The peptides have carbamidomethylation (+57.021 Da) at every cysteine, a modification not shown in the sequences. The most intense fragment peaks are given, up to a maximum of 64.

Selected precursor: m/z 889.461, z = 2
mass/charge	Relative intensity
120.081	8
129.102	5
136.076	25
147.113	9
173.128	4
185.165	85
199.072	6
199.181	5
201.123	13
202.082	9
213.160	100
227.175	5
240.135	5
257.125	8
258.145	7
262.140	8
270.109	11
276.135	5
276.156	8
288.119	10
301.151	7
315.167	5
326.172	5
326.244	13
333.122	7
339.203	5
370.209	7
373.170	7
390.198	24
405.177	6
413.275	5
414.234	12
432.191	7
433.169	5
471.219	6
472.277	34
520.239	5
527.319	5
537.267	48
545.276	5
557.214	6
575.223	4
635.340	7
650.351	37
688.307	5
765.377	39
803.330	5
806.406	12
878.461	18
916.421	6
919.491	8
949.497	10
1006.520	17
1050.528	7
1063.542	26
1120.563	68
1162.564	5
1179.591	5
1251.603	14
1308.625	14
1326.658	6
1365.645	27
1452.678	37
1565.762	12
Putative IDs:
1. VIISGGMGGGAIDIFNEK - very strong
Modified residues: none
Chemical formula: C78H128N20O25S
Calculated monoisotopic mass: 1776.9080 Da
Cleavages seen: 16 of 17
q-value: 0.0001
Source protein: Iron-sulfur cluster carrier protein (GQ588_00435, A0A857DEK9)
Protein positions: 353-370
Species: Dehalobacter restrictus
Observed mass: 1776.907 Da
Order not fixed by the main ion series: V1-I2
Explained peaks: 120.081 = immonium F, 129.102 = y1-H2O, 147.113 = y1, 173.128 = internal-IS-CO, 185.165 = a2, 199.181 = internal-II-CO, 201.123 = internal-IS, 202.082 = internal-SGG, 213.160 = b2, 227.175 = internal-II, 258.145 = y2-H2O, 276.156 = y2, 315.167 = internal-ISGG, 326.244 = b3, 333.122 = internal-SGGM, 373.170 = y3-NH3, 390.198 = y3, 413.275 = b4, 520.239 = y4-NH3, 527.319 = b6, 537.267 = y4, 650.351 = y5, 765.377 = y6, 878.461 = y7, 949.497 = y8, 1006.520 = y9, 1063.542 = y10, 1120.563 = y11, 1251.603 = y12, 1308.625 = y13, 1365.645 = y14, 1452.678 = y15, 1565.762 = y16

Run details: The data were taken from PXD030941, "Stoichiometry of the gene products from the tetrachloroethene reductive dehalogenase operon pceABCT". Organism(s): Dehalobacter restrictus. Proteolysis was carried out with trypsin. Fragmentation was carried out by HCD, with Orbitrap Exploris 480 as the instrument.